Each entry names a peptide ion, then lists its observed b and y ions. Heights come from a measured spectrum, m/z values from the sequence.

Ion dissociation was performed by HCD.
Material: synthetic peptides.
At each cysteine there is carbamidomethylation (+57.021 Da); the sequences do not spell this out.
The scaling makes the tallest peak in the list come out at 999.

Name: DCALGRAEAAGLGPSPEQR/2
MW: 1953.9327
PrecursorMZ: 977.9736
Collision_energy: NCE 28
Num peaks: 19
175.119 19 y1
303.178 112 y2
347.102 16 b3
529.273 19 y4
673.309 12 b6
713.358 15 y6
770.379 18 y7
840.445 13 y17++
873.388 62 b8
920.460 999 y18++
940.485 16 y9
944.425 12 b9
1011.522 14 y10
1015.463 13 b10
1082.559 57 y11
1185.568 36 b12
1282.639 36 y13
1426.674 13 b15
1652.770 36 b17

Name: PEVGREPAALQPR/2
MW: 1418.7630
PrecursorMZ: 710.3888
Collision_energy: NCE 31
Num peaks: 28
175.119 83 y1
227.103 186 b2
272.172 145 y2
326.171 64 b3
376.724 12 y7++
383.193 29 b4
383.198 29 b7++
400.230 39 y3
418.717 13 b8++
454.235 62 b9++
510.777 61 b10++
513.314 14 y4
519.296 62 y9++
539.294 109 b5
547.807 23 y10++
574.807 62 b11++
584.352 31 y5
597.341 999 y11++
655.389 13 y6
661.862 35 y12++
668.336 141 b6
752.441 416 y7
836.426 22 b8
881.484 157 y8
907.463 58 b9
1020.547 137 b10
1148.606 225 b11
1245.659 16 b12

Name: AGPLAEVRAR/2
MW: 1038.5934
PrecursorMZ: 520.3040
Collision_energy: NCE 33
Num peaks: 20
129.066 38 b2
175.119 328 y1
226.119 381 b3
246.156 97 y2
315.688 19 y5++
339.203 116 b4
351.206 66 y6++
402.257 52 y3
407.748 18 y7++
410.240 86 b5
456.275 999 y8++
484.785 673 y9++
501.326 247 y4
539.282 84 b6
630.368 192 y5
701.405 334 y6
794.452 113 b8
814.489 70 y7
865.489 117 b9
911.542 29 y8

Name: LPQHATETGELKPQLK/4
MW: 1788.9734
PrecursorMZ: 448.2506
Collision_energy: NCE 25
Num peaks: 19
147.113 57 y1
211.144 20 b2
363.747 33 y6++
415.235 16 y11+++
439.722 45 b8++
456.779 28 y8++
468.233 19 b9++
484.600 17 y13+++
485.308 66 y4
507.303 39 y9++
527.286 41 y14+++
532.754 19 b10++
547.299 17 b5
548.630 18 b15+++
559.637 999 y15+++
571.824 42 y10++
622.348 40 y11++
657.867 32 y12++
726.396 98 y13++

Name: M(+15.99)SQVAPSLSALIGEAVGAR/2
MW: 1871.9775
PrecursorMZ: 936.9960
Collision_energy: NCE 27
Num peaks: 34
175.119 19 y1
235.075 66 b2
246.156 9 y2
303.178 75 y3
363.133 311 b3
402.246 22 y4
462.202 373 b4
473.283 57 y5
533.239 389 b5
602.326 20 y6
630.292 11 b6
659.347 154 y7
670.880 31 y14++
706.399 32 y15++
717.324 9 b7
772.431 74 y8
819.962 10 y17++
830.408 31 b8
885.515 47 y9
917.440 14 b9
956.552 47 y10
988.477 11 b10
1043.584 126 y11
1101.561 17 b11
1156.668 33 y12
1214.645 17 b12
1243.700 32 y13
1340.753 999 y14
1400.709 8 b14
1411.790 325 y15
1471.746 4 b15
1510.859 98 y16
1570.815 6 b16
1638.917 7 y17

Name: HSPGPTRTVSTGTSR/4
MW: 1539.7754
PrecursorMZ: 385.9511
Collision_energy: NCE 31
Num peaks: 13
175.119 299 y1
225.098 999 b2
262.151 376 y2
363.199 340 y3
367.191 45 b7++
379.172 276 b4
417.714 188 b8++
420.220 635 y4
467.249 176 b9++
510.765 45 b10++
521.268 148 y5
533.286 43 y10++
610.323 43 y12++

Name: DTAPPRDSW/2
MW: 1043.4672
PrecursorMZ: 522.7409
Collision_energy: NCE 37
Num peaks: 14
205.097 40 y1
217.082 136 b2
288.119 7 b3
292.129 14 y2
330.659 18 y5++
377.180 9 b7++
379.185 355 y6++
385.172 3 b4
414.704 3 y7++
563.257 60 y4
660.310 755 y5
753.353 11 b7
757.363 999 y6
828.400 244 y7

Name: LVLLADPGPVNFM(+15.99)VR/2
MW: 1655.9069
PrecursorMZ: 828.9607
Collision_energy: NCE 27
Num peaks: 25
175.119 15 y1
213.160 236 b2
274.187 7 y2
326.244 352 b3
421.223 9 y3
439.328 94 b4
439.731 15 y7++
468.242 11 y8++
510.365 56 b5
516.768 283 y9++
568.291 16 y4
574.282 82 y10++
625.392 116 b6
666.342 32 y12++
682.334 35 y5
722.884 56 y13++
779.466 16 b8
878.455 75 y7
935.477 76 y8
1032.530 999 y9
1147.556 255 y10
1218.594 222 y11
1236.699 7 b12
1331.678 75 y12
1444.762 21 y13

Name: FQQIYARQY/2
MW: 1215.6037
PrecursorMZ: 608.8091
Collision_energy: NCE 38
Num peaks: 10
182.081 322 y1
276.134 585 b2
310.140 82 y2
404.193 161 b3
466.241 135 y3
537.278 457 y4
700.341 935 y5
813.425 622 y6
941.484 999 y7
1069.542 79 y8

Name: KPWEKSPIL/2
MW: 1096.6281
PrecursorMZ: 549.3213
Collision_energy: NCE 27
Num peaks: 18
132.102 49 y1
226.155 179 b2
245.186 23 y2
342.239 150 y3
378.706 15 b6++
412.234 58 b3
427.232 284 b7++
429.271 47 y4
483.774 999 b8++
485.274 450 y8++
557.366 59 y5
669.372 139 b5
686.408 72 y6
756.404 182 b6
853.457 17 b7
872.488 188 y7
966.541 63 b8
969.540 383 y8

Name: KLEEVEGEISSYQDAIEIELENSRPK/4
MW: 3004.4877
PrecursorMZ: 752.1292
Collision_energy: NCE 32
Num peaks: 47
147.113 24 y1
242.186 18 b2
244.133 17 y6+++
244.166 110 y2
371.229 52 b3
393.206 13 b7++
400.267 64 y3
422.238 18 y7++
443.245 14 y11+++
457.727 40 b8++
486.759 15 y8++
487.299 53 y4
500.271 90 b4
514.269 29 b9++
543.301 44 y9++
557.785 63 b10++
599.340 199 b5
601.342 164 y5
607.822 73 y10++
660.329 15 y17+++
664.364 58 y11++
699.883 117 y12++
728.383 223 b6
730.384 185 y6
741.038 13 y19+++
757.396 352 y13++
785.404 240 b7
821.426 388 y14++
843.468 222 y7
896.436 117 b16++
902.957 281 y15++
914.447 999 b8
946.473 337 y16++
972.511 437 y8
989.989 537 y17++
1027.531 189 b9
1046.531 73 y18++
1085.595 254 y9
1114.563 40 b10
1139.563 20 y20++
1201.595 35 b11
1214.638 396 y10
1327.722 142 y11
1381.672 17 b24++
1398.759 84 y12
1513.786 91 y13
1641.844 14 y14